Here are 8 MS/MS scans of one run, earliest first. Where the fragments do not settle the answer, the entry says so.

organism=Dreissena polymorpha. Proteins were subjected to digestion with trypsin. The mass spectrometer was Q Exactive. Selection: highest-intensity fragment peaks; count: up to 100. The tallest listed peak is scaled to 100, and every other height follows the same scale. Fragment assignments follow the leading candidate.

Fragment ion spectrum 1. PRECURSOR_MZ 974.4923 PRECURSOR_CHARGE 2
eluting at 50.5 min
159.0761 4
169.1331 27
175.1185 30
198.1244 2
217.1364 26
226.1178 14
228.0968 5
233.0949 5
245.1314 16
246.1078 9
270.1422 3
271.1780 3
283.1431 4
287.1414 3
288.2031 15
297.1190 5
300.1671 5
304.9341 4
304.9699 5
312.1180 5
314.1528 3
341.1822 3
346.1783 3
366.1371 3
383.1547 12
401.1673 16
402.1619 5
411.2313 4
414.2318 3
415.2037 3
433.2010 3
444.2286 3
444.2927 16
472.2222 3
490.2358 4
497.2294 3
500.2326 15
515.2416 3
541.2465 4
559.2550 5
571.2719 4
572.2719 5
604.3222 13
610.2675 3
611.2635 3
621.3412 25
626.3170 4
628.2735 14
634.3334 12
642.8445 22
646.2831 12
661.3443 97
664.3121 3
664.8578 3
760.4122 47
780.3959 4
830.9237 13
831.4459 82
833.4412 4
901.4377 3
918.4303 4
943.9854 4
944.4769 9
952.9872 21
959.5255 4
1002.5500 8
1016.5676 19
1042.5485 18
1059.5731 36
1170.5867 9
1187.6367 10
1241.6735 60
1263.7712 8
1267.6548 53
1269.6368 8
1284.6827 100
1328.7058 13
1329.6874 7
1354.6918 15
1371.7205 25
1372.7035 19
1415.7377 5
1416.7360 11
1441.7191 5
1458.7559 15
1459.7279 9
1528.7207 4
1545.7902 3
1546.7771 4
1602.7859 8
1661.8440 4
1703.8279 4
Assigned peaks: y1 175.1185, y2 288.2031, y4 444.2927, y5 604.3222, y6 661.3443, y7 760.4122, y8 831.4459, y9 1002.5500, y10 1059.5731, y11 1187.6367, y12 1284.6827, y12^2 642.8445, y13 1371.7205, y14 1458.7559, y15 1545.7902, y16 1602.7859, b2 245.1314, b3 346.1783, b5 490.2358, y2-NH3 271.1780, y10-NH3 1042.5485, y12-NH3 1267.6548, y12-NH3^2 634.3334, y13-NH3 1354.6918, y14-NH3 1441.7191, b5-H2O 472.2222, b6-H2O 559.2550, b7-H2O 646.2831, b14-NH3^2 664.3121, a2 217.1364, int TG 159.0761, int PQ-CO 198.1244, int PQ 226.1178, int TGS-H2O 228.0968, int MT 233.0949, int TGS 246.1078, int GK[Carbamyl]A 300.1671
Ranked matches:
* LMTGSSSPQGK[Carbamyl]AVGC[Carbamidomethyl]GVLR - fairly high, 90%
Share of listed intensity explained: 62%
Protein: Uncharacterized protein (DPMN_121836, A0A9D4GNJ1)

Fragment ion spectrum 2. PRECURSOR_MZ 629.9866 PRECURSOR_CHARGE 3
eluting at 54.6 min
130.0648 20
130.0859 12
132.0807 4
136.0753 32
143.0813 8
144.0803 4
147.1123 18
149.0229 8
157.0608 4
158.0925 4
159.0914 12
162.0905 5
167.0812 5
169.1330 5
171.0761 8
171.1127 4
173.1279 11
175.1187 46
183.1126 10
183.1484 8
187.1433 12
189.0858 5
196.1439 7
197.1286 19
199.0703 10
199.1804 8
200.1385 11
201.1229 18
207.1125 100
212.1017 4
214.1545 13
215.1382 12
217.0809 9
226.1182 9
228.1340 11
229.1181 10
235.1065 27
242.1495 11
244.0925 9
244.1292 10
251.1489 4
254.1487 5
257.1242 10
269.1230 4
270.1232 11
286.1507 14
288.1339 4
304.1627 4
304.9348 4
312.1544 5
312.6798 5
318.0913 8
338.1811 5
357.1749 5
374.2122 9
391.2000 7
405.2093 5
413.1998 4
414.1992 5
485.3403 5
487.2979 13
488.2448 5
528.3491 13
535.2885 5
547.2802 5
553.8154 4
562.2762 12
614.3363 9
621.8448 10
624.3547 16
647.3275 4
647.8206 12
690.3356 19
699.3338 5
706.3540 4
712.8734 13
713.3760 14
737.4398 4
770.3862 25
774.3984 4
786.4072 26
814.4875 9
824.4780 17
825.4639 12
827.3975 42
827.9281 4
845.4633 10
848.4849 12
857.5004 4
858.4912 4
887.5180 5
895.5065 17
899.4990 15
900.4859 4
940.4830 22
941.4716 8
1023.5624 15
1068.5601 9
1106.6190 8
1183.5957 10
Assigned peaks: y1 175.1187, y3 374.2122, y4 487.2979, y5 624.3547, y5^2 312.6798, y6 737.4398, y7 824.4780, y8 895.5065, y9 1023.5624, y12^2 706.3540, b2 242.1495, y1-NH3 158.0925, y2-NH3 286.1507, b3-NH3 312.1544, a2 214.1545
Ranked matches:
* QLSM[Oxidation]DC[Carbamidomethyl]IQASLHLAQR with an M+1 precursor - fairly high, 90%
Share of listed intensity explained: 17%
Protein: Maestro heat-like repeat-containing protein family member 1 (DPMN_177843, A0A9D4IM11)

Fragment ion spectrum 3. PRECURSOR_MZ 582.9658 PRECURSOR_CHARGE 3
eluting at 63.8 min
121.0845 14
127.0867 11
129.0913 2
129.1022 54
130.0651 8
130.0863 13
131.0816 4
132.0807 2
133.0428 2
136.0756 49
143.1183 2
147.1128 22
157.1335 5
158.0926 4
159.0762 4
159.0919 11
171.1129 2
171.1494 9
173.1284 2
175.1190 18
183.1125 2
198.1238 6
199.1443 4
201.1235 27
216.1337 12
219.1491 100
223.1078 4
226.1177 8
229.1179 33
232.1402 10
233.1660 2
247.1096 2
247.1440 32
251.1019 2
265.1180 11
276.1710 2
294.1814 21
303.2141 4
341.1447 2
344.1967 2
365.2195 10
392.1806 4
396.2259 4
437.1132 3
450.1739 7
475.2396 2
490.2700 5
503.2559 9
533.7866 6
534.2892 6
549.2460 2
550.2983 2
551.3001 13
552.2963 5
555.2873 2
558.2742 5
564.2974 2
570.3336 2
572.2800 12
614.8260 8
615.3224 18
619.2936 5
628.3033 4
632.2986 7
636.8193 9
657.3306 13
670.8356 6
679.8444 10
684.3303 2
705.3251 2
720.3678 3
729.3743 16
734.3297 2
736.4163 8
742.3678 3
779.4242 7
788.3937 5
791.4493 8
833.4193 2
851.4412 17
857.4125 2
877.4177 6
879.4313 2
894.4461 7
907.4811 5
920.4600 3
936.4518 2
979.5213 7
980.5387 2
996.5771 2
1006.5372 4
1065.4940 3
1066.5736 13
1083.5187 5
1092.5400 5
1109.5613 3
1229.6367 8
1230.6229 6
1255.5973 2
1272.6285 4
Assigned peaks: none
Ranked matches: no confident match

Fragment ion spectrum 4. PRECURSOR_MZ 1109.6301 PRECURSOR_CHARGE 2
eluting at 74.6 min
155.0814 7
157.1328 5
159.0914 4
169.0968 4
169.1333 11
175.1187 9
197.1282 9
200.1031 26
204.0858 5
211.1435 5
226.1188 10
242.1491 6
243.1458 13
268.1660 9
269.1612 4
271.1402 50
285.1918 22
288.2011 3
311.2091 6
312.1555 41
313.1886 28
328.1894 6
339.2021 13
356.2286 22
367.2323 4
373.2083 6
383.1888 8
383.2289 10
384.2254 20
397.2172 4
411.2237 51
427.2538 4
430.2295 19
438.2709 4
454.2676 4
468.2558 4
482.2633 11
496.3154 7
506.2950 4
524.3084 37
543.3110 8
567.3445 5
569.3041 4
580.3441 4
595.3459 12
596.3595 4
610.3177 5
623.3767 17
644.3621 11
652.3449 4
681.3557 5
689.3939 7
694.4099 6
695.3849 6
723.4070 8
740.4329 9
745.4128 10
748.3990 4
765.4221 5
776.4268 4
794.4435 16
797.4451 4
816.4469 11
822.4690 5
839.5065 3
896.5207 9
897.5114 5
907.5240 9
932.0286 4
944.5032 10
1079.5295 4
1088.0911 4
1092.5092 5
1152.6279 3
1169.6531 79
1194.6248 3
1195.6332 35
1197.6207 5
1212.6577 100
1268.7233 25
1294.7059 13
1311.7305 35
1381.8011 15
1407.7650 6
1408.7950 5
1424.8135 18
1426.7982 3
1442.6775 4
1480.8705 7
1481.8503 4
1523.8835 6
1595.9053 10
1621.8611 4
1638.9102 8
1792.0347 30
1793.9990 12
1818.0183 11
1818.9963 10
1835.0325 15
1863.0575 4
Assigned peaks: y3 373.2083, y4 430.2295, y5 543.3110, y6 644.3621, y7 745.4128, y8 816.4469, y9 944.5032, y11 1212.6577, y12 1311.7305, y13 1424.8135, y14 1523.8835, y15 1638.9102, y17 1835.0325, b3 200.1031, b4 313.1886, b5 384.2254, b7 580.3441, b9 794.4435, b10 907.5240, y11-NH3 1195.6332, y12-NH3 1294.7059, y17-NH3 1818.0183, b9-H2O 776.4268, a4 285.1918, a5 356.2286, int GAI 242.1491, int APV 268.1660, int PVD 312.1555, int DVI 328.1894, int PK[Carbamyl]Q 397.2172, int PVDV 411.2237, int VDVI 427.2538, int PK[Carbamyl]QA 468.2558, int PVDVI 524.3084, int PK[Carbamyl]QAT 569.3041, int PVDVIV 623.3767
Ranked matches:
* AGAIAPVDVIVPK[Carbamyl]QATTLGPEK - fairly high, 90%
Share of listed intensity explained: 54%
Protein: Large ribosomal subunit protein uL10 (DPMN_073037, A0A9D4HDA6)

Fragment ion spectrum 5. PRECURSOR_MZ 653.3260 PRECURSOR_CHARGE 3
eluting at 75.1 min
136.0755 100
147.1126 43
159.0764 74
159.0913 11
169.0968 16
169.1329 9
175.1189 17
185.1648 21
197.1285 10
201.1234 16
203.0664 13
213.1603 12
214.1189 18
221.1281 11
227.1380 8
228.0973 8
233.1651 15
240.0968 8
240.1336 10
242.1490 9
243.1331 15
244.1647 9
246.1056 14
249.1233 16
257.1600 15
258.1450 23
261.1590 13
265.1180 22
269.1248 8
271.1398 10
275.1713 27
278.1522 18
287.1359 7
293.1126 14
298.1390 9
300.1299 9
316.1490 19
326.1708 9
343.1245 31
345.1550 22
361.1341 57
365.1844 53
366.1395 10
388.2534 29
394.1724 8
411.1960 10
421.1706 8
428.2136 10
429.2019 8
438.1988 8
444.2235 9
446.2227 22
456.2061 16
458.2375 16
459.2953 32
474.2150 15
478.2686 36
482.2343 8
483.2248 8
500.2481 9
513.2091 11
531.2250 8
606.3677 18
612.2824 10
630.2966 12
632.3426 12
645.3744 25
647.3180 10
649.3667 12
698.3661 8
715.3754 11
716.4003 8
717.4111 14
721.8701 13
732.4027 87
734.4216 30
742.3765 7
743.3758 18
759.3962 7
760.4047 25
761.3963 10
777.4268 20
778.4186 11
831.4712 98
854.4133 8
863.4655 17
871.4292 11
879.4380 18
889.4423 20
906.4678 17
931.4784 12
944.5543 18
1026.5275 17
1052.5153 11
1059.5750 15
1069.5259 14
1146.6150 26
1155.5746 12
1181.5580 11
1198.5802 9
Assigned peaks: y1 147.1126, y2 278.1522, y3 365.1844, y4 478.2686, y5 649.3667, y6 777.4268, y7 906.4678, y8 1069.5259, y9 1198.5802, b2 214.1189, b3 271.1398, b5 500.2481, b6 647.3180, b7 760.4047, b8 889.4423, b9 1052.5153, b10 1181.5580, y5-NH3 632.3426, b5-H2O 482.2343, b5-NH3 483.2248, b6-NH3 630.2966, b7-H2O 742.3765, b7-NH3 743.3758, b8-H2O 871.4292, a7 732.4027, int GQT-H2O 269.1248, int GQT 287.1359, int NGQ 300.1299, int YEQ 421.1706, imm. Y 136.0755
Ranked matches:
* VNGQTFLEYEQK[Carbamyl]LSMK - fairly high, 90%
Share of listed intensity explained: 34%
Protein: Galectin (DPMN_087444, A0A9D4KST6)

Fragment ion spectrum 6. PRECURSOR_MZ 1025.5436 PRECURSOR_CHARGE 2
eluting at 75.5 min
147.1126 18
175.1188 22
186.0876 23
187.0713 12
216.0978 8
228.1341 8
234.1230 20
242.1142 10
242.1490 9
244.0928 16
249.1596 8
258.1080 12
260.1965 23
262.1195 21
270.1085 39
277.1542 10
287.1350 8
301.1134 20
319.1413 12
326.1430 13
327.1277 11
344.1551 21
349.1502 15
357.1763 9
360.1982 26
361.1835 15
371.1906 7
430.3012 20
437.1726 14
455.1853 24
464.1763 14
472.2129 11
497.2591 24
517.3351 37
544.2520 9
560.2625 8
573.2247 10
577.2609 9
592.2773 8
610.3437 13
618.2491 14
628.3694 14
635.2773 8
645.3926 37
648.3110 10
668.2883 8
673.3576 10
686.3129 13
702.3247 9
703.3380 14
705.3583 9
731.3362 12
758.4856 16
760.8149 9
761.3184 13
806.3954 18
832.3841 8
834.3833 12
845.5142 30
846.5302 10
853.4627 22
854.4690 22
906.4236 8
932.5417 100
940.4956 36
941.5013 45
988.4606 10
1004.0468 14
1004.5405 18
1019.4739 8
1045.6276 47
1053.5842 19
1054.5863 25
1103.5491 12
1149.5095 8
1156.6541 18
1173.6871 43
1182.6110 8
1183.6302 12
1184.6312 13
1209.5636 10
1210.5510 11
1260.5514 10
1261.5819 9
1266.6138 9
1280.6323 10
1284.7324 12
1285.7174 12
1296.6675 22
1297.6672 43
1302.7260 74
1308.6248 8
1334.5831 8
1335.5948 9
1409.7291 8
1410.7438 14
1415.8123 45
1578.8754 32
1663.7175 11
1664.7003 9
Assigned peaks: y1 147.1126, y2 260.1965, y4 430.3012, y5 517.3351, y6 645.3926, y8 845.5142, y9 932.5417, y10 1045.6276, y11 1173.6871, y12 1302.7260, y13 1415.8123, y14 1578.8754, b2 287.1350, b3 344.1551, b4 472.2129, b5 635.2773, y6-NH3 628.3694, y11-NH3 1156.6541, b2-NH3 270.1085, b3-H2O 326.1430, b3-NH3 327.1277, b4-NH3 455.1853, b5-NH3 618.2491, b6-NH3 731.3362, int GQ 186.0876, int QS 216.0978, int QI 242.1490, int YL-CO 249.1596, int EQ 258.1080, int YL 277.1542, int DGQ 301.1134, int GQY 349.1502, int LEQ 371.1906, int DGQY 464.1763
Ranked matches:
* K[Carbamyl]DGQYLEQISSIQSGIIK - fairly high, 90%
Share of listed intensity explained: 47%
Protein: Uncharacterized protein (DPMN_187041, A0A9D4I8P9)

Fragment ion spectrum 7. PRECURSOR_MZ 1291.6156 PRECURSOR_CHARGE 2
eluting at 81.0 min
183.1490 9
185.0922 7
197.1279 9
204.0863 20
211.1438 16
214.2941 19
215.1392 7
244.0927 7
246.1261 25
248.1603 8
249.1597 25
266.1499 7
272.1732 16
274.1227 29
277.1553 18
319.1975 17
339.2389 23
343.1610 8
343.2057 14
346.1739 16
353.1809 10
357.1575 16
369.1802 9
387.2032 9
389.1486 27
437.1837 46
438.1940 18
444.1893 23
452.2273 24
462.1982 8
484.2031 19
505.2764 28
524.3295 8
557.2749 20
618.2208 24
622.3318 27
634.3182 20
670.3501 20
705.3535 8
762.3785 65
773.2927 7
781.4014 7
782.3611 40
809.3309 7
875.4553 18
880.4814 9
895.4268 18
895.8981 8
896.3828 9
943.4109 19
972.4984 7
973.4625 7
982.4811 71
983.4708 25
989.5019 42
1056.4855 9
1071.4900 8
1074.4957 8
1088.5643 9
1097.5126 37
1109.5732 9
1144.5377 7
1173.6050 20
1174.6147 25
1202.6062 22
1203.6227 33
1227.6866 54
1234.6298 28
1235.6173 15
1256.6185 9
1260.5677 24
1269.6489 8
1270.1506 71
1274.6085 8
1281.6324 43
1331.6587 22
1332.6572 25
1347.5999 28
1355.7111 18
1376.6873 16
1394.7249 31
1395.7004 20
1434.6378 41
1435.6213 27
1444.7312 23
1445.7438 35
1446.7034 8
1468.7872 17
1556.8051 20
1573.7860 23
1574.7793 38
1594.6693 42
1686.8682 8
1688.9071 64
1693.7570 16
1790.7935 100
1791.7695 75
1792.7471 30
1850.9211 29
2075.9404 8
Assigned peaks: y2 248.1603, y3 319.1975, y4 505.2764, y5 634.3182, y6 705.3535, y7 762.3785, y8 875.4553, y9 989.5019, y10 1088.5643, y11 1202.6062, y12 1331.6587, y13 1444.7312, y14 1573.7860, y15 1686.8682, b2 277.1553, b3 437.1837, a2 249.1597, y12 isotope 1332.6572, y13 isotope 1445.7438, y14 isotope 1574.7793
Ranked matches:
* YIC[Carbamidomethyl]LDN[Deamidated]DIELENVNIGAEWATK with an M+1 precursor - low, 60%
* YIC[Carbamidomethyl]LDNDIELENVNIGAEWATK with an M+2 precursor - very low, 30%
Deamidation and a 13C precursor both add about 1 Da.

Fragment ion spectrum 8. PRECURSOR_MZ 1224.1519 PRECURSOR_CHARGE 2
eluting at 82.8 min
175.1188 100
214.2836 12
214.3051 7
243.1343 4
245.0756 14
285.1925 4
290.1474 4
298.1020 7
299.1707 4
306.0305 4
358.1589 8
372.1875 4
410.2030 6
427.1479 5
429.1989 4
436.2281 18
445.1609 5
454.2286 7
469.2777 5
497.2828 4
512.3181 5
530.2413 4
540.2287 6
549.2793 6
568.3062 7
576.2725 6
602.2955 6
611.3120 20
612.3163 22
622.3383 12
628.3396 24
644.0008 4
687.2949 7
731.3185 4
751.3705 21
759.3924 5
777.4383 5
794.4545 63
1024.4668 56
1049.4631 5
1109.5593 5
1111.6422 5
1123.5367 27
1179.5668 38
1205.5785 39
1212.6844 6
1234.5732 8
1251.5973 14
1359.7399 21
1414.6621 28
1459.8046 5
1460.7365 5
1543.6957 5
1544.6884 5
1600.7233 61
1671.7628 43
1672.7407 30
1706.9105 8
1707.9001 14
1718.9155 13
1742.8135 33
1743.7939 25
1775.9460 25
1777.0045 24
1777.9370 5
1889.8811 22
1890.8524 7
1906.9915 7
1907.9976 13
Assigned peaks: y4 497.2828, y7 794.4545, y10 1111.6422, y11 1212.6844, y12 1359.7399, y15 1718.9155, y16 1775.9460, y17 1906.9915, b5 469.2777, y7-NH3 777.4383, y17 isotope 1907.9976
Ranked matches:
* GILNAAMGPYVFTGFIPLSHNVK with an M+1 precursor - fairly high, 90%
Share of listed intensity explained: 16%
Protein: Sushi domain-containing protein (DPMN_100300, A0A9D4LH93)